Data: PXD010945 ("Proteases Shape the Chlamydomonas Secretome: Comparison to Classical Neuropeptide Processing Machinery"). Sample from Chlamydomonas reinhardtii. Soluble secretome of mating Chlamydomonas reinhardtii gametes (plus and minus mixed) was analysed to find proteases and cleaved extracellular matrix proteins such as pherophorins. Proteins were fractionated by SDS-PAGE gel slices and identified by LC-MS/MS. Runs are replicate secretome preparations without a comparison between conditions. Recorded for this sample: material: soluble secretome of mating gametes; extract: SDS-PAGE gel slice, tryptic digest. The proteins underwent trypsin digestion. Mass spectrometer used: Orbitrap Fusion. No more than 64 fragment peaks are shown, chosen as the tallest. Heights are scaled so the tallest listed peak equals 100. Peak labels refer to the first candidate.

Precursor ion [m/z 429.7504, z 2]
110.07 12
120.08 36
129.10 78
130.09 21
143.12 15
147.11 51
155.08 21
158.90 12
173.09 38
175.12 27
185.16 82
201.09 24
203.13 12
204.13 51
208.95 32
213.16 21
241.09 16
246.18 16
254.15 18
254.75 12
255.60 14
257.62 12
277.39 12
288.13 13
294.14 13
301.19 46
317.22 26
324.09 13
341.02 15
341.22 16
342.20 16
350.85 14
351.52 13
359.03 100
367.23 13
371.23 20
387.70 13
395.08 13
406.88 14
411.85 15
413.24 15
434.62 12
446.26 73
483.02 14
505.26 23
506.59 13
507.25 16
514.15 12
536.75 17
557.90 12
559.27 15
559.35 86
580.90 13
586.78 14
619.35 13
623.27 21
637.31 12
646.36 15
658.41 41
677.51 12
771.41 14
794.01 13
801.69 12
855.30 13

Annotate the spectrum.
129.10: y1-H2O | 130.09: y1-NH3 | 147.11: y1 | 173.09: a2 | 201.09: b2 | 246.18: y2 | 317.22: y3 | 342.20: int VIE | 413.24: b4 | 446.26: y4 | 559.35: y5 | 658.41: y6

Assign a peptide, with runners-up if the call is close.
#1 EAVIEAVK [99%]